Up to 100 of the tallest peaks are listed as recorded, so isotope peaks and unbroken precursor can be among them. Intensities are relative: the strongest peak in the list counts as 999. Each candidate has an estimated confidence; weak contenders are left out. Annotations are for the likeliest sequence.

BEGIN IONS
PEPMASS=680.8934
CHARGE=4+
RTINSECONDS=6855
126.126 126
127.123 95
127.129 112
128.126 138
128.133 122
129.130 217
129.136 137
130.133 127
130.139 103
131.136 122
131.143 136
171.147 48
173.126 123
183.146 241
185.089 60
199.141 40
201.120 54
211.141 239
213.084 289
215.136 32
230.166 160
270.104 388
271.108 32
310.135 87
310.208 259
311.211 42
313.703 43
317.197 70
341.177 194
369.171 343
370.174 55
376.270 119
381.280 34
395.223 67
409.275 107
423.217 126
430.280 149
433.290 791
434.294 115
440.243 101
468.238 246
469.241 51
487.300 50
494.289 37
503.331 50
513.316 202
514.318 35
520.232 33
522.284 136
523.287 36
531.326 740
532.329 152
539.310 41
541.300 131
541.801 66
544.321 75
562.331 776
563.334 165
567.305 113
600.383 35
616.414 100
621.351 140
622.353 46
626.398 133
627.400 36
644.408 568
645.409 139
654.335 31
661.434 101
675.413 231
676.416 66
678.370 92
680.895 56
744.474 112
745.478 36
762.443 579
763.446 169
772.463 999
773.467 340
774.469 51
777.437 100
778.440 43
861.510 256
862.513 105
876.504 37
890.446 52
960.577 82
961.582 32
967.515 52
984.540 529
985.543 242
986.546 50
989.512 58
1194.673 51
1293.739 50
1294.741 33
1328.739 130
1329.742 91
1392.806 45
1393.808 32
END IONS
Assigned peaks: y1 (376.270), y2 (433.290), y3 (562.331), y4 (675.413), y5 (762.443), y6 (861.510), y7 (960.577), y11 (1328.739), b1 (317.197), b2 (430.280), b3 (531.326), b4 (644.408), b5 (772.463), b7 (984.540), b9 (1194.673), b10 (1293.739), b11 (1392.806), y3-H2O (544.321), b3-H2O (513.316), b4-H2O (626.398), b7-NH3 (967.515), a3 (503.331), a4 (616.414), a5 (744.474), precursor++++ (680.895), int(VV-CO) (171.147), int(SL-CO) (173.126), int(PI-CO) (183.146), int(PD-CO) (185.089), int(VV) (199.141), int(SL) (201.120), int(PI) (211.141), int(PD) (213.084), int(LT) (215.136), int(PGD) (270.104), int(PDP) (310.135), int(PIV) (310.208), int(VPGD) (369.171), int(PIVV) (409.275), int(PDPI) (423.217), int(TIQP) (440.243), int(PGDVV) (468.238), int(PDPIV) (522.284), int(PGDVVV) (567.305), int(PDPIVV) (621.351), whole tag (230.166), reporter ion (126.126), reporter ion (127.123), reporter ion (127.129), reporter ion (128.126), reporter ion (128.133), reporter ion (129.130), reporter ion (129.136), reporter ion (130.133), reporter ion (130.139), reporter ion (131.136), reporter ion (131.143), int(PGD) 13C (271.108), int(PIV) 13C (311.211), int(VPGD) 13C (370.174), y2 13C (434.294), int(PGDVV) 13C (469.241), b3-H2O 13C (514.318), int(PDPIV) 13C (523.287), b3 13C (532.329), y3 13C (563.334), int(PDPIVV) 13C (622.353), b4-H2O 13C (627.400), b4 13C (645.409), y4 13C (676.416), a5 13C (745.478), y5 13C (763.446), b5 13C (773.467), b5 13C2 (774.469), y6 13C (862.513), y7 13C (961.582), b7 13C (985.543), b7 13C2 (986.546), b10 13C (1294.741), y11 13C (1329.742), b11 13C (1393.808)
Call: [+229.1629]-SLTIQPDPIVVPGDVVVSLEGK[+229.1629]
Reliability: firm
Modified residues: a TMT 6/10/11-plex tag on the N-terminus and a TMT 6/10/11-plex tag on K22 | Matched intensity: 92% | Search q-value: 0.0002 | From protein: Ganglioside GM2 activator (Gm2a, Q60648) | Position in protein: 50-71 | Precursor neutral mass: 2719.544 Da | Order not fixed by the main ion series: P6-D7, P8-I9, P12-V15

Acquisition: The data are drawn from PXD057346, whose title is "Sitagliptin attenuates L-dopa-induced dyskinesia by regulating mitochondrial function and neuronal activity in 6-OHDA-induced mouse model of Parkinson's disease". The sample under study is from Mus musculus. Sample details: run type: fraction series; material: striatum; mixed conditions: vehicle + L-dopa and sitagliptin + L-dopa; fraction: fraction 05. Digest: trypsin. Instrument: Orbitrap Exploris 240 (fragmentation by HCD).